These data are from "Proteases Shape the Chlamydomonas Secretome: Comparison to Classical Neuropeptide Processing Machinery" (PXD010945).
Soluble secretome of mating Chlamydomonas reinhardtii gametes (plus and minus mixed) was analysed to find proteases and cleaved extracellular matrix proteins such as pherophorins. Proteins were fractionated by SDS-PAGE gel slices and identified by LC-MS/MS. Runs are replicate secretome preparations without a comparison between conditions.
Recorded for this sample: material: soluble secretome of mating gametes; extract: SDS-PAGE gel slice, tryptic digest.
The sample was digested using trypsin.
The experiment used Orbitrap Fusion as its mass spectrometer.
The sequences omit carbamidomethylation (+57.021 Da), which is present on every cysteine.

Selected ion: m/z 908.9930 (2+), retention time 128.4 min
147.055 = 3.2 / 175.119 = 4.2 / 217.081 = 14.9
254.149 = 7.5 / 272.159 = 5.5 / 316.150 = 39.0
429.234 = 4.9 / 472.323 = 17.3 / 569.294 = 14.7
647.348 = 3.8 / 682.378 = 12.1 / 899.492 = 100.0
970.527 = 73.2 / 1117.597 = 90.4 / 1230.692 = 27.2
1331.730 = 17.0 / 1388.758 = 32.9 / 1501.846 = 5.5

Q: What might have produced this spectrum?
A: {"TDVIGTLFAPTNDAIIR": 0.99}

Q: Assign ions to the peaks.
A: 175.119 y1, 472.323 y4, 899.492 y8, 970.527 y9, 1117.597 y10, 1230.692 y11, 1331.730 y12, 1388.758 y13, 1501.846 y14, 217.081 b2, 316.150 b3, 429.234 b4, 569.294 b6-H2O, 682.378 b7-H2O, 254.149 internal IGT-H2O, 272.159 internal IGT

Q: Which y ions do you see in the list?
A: y1, y4, y8, y9, y10, y11, y12, y13 and y14.

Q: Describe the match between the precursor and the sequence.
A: The deviation from the calculated m/z of 908.9938 is -0.9 ppm.

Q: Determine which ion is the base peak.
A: That's y8 at m/z 899.492, in other words the last 8 residues (PTNDAIIR), charge 1+.